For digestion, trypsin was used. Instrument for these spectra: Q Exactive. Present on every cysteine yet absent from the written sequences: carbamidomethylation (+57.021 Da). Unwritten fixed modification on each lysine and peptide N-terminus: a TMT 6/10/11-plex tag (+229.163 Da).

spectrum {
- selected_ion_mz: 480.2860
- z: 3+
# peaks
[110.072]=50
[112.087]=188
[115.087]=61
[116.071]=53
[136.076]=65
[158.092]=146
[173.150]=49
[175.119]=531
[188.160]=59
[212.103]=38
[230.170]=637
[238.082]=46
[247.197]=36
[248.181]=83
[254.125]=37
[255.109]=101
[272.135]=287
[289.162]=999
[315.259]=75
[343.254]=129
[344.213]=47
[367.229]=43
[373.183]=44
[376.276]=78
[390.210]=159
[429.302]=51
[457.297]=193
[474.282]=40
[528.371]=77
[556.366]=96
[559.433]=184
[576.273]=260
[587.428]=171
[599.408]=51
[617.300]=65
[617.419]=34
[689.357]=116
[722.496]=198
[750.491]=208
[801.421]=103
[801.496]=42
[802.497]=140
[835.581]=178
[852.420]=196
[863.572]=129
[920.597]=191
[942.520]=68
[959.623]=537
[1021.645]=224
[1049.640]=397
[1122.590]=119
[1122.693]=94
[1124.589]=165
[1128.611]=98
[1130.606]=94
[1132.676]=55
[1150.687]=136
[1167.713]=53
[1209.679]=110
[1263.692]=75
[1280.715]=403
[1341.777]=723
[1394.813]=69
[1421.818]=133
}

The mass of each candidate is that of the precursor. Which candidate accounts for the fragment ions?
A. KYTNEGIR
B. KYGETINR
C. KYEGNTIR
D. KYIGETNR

D; KYIGETNR.

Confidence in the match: 99%
Fragment assignments:
m/z 112.087: R-NH3 immonium
m/z 136.076: Y immonium
m/z 158.092: y1-NH3
m/z 175.119: y1
m/z 230.170: whole tag
m/z 272.135: y2-NH3
m/z 289.162: y2
m/z 373.183: y3-NH3
m/z 390.210: y3
m/z 474.282: precursor-H2O³⁺
m/z 559.433: a1
m/z 576.273: y5
m/z 587.428: b1
m/z 689.357: y6
m/z 722.496: a2
m/z 750.491: b2
m/z 835.581: a3
m/z 852.420: y7
m/z 863.572: b3
m/z 920.597: b4
m/z 1021.645: a5
m/z 1049.640: b5
m/z 1122.693: a6
m/z 1132.676: b6-H2O
m/z 1150.687: b6